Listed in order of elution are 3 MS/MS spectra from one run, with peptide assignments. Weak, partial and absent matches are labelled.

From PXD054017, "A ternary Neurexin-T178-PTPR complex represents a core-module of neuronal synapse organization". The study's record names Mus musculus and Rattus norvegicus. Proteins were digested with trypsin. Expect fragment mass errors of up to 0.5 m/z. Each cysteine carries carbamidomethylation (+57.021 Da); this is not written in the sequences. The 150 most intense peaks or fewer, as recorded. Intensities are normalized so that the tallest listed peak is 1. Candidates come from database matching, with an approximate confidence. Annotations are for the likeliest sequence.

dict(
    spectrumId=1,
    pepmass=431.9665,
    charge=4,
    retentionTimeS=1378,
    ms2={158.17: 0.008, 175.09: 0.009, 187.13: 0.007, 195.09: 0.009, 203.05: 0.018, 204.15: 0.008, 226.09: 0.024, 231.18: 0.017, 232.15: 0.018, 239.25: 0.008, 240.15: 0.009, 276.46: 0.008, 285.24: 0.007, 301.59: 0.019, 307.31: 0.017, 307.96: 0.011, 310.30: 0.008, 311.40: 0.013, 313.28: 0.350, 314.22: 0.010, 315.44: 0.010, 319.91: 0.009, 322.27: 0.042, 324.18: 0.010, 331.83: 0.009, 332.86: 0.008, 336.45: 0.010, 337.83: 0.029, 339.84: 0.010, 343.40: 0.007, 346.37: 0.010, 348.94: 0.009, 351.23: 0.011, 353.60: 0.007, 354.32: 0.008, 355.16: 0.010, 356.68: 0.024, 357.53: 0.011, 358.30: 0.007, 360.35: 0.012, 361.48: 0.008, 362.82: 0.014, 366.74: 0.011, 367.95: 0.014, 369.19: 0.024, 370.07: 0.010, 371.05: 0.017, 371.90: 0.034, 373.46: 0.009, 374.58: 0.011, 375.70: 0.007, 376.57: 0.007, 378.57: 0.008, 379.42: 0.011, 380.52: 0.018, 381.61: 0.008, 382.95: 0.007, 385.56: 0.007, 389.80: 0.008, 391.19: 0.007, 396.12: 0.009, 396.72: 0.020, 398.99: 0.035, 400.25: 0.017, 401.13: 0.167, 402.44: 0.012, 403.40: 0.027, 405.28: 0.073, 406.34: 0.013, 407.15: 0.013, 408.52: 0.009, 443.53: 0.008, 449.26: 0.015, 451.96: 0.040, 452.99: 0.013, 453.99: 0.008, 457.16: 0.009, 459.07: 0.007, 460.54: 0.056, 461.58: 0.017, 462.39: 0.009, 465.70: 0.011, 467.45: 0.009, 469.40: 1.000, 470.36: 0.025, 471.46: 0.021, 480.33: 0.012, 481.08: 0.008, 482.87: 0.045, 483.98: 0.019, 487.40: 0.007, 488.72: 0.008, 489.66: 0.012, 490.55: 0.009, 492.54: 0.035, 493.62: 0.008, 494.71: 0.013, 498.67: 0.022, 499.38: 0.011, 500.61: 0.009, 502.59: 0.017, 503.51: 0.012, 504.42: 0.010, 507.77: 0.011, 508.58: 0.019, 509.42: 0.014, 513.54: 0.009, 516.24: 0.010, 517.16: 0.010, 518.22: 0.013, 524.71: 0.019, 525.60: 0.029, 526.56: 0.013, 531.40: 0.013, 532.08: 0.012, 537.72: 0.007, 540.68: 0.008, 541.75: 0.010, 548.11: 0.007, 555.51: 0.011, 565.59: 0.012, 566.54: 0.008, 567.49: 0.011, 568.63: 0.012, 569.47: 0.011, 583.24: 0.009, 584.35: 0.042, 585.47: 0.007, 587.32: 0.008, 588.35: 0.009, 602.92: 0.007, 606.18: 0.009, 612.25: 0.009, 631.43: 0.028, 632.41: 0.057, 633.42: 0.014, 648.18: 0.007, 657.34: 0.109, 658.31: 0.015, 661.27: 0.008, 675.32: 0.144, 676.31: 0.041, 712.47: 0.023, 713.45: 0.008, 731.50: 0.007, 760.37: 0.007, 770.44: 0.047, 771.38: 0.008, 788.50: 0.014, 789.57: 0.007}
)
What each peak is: none
Putative IDs: no confident match

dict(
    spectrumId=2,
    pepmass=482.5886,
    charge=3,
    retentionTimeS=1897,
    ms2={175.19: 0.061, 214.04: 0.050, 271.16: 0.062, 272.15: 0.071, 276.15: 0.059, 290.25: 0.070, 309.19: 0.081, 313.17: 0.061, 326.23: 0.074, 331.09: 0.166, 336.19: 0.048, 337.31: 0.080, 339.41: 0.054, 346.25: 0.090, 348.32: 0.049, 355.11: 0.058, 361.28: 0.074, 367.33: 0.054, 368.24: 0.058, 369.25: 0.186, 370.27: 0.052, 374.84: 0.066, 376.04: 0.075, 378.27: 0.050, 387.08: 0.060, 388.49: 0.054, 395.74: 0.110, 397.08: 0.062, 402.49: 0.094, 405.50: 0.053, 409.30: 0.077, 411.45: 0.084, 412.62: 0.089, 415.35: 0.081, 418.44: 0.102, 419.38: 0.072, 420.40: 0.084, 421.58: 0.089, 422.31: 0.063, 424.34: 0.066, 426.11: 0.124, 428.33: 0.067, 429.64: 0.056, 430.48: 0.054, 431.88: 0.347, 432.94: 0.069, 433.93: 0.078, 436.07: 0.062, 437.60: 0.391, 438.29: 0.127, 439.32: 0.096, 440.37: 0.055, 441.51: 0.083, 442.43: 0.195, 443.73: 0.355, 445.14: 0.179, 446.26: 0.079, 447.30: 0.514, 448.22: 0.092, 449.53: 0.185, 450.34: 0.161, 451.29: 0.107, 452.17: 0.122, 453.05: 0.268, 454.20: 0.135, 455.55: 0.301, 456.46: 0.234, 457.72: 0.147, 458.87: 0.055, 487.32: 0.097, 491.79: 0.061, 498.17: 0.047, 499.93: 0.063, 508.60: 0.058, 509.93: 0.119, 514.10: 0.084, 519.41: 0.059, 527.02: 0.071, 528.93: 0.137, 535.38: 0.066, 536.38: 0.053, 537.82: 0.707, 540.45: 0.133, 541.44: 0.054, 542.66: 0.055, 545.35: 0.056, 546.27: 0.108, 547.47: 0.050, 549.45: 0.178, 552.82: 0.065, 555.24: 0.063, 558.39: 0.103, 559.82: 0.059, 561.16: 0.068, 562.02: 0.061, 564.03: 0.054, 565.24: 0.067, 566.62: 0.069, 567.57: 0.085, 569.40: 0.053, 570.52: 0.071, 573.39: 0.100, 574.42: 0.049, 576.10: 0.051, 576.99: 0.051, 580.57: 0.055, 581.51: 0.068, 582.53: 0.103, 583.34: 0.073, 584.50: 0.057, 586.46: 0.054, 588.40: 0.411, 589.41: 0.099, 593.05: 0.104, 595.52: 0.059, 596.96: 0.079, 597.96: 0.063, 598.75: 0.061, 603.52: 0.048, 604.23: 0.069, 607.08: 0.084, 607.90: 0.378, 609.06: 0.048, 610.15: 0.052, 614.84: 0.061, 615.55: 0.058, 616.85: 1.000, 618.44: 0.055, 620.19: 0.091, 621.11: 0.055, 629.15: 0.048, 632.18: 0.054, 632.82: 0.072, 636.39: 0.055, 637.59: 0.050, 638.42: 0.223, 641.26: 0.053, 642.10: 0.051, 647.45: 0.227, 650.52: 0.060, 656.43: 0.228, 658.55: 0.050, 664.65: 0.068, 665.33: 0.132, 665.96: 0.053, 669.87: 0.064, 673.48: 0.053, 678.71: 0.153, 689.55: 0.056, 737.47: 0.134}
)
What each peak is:
m/z 214.04: b2
m/z 271.16: b3
m/z 331.09: y3
m/z 369.25: y7^2
m/z 437.60: y8^2
m/z 487.32: y9^2
m/z 537.82: y10^2
m/z 558.39: b11^2
m/z 588.40: y11^2
m/z 607.08: b12^2
m/z 616.85: y12^2
m/z 638.42: y6
m/z 737.47: y7
Putative IDs: {"(fo)-ANGTTVHVGIHPSK": "85%", "something else": "15%"}
Backbone bonds with an ion: 9 of 13

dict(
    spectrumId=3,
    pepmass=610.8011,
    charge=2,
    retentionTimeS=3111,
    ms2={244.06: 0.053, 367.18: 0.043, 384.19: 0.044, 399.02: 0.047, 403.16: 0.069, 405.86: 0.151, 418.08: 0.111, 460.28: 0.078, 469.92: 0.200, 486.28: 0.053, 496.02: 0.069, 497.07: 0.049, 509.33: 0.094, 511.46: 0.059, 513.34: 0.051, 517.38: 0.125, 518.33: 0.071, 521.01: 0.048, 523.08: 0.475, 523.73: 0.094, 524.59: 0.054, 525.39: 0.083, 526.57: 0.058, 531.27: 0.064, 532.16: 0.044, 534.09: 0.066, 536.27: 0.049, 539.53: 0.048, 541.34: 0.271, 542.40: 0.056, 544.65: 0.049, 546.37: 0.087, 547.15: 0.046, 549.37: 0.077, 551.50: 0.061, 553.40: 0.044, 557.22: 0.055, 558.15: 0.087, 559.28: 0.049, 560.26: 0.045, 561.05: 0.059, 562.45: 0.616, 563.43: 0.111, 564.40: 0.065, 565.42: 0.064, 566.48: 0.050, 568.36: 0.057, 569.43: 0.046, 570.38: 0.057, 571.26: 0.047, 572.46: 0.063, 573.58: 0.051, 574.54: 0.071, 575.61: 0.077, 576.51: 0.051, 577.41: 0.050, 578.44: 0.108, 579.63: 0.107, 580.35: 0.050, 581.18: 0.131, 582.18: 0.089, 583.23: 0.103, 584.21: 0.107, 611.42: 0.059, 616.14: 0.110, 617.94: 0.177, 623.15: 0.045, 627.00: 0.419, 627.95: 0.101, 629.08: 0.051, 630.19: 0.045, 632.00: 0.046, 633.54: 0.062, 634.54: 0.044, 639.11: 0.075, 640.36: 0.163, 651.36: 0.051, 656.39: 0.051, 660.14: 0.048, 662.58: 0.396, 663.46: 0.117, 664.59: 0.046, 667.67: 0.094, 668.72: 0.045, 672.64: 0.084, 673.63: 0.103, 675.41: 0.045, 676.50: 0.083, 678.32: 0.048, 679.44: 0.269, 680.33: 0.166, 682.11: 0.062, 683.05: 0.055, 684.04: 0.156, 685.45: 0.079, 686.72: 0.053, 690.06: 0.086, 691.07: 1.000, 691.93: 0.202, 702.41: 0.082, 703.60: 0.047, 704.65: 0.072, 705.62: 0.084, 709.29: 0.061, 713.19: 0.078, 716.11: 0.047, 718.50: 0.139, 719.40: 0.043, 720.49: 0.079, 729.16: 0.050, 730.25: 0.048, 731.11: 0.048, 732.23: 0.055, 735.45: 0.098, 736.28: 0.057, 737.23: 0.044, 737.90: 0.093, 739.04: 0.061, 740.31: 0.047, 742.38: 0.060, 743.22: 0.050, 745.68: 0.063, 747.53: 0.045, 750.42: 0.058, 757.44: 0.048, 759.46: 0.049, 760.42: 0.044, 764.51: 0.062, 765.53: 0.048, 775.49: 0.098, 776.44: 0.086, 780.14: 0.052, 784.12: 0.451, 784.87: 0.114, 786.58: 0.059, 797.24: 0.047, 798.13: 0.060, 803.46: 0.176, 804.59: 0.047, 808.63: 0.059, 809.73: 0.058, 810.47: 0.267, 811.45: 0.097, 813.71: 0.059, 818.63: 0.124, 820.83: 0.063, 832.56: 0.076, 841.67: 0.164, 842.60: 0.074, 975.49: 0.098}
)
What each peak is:
m/z 418.08: b4
m/z 541.34: y5
m/z 542.40: y5 iso1
m/z 581.18: b5
m/z 640.36: y6
m/z 803.46: y7
m/z 804.59: y7 iso1
Putative IDs: {"(fo)-AGNFYVPAEPK": "55%", "something else": "45%"}